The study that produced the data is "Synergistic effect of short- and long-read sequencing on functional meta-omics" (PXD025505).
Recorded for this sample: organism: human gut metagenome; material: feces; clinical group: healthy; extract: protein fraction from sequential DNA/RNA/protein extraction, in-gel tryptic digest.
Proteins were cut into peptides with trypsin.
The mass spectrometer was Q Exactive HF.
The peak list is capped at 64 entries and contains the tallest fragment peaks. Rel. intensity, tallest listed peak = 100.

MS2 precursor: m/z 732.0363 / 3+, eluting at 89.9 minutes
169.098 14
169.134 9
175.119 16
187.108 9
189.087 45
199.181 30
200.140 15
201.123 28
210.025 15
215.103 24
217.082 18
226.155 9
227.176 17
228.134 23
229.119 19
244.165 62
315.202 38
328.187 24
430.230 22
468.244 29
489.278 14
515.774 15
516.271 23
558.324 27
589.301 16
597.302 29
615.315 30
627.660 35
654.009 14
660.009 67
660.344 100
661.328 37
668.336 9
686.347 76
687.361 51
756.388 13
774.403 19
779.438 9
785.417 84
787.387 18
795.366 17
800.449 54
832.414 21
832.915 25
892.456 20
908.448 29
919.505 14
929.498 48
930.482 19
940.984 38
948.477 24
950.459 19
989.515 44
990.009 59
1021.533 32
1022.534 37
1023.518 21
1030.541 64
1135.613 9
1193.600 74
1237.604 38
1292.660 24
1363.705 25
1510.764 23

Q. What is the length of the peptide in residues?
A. Peptide length = 20 residues.

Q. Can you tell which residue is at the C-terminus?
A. Lysine, i.e. K.

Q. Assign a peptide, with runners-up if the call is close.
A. DTPPSSVFAVYTELEKDAPK
Estimated confidence: firm

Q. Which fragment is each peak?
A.
y2 244.17
y3 315.20
y4 430.23
y5 558.32
y6 687.36
y7 800.45
y8 929.50
y9 1030.54
y9^2+ 515.77
y10 1193.60
y10^2+ 597.30
y11 1292.66
y12 1363.71
y13 1510.76
y16^2+ 892.46
y17^2+ 940.98
y17^3+ 627.66
y18^2+ 989.52
y18^3+ 660.01
b2 217.08
y2-18 226.16
a2 189.09
internal PPSSV 468.24
internal PSSVFA 589.30
internal PPSSVF 615.32
y18^3+ isotope 660.34
y18^2+ isotope 990.01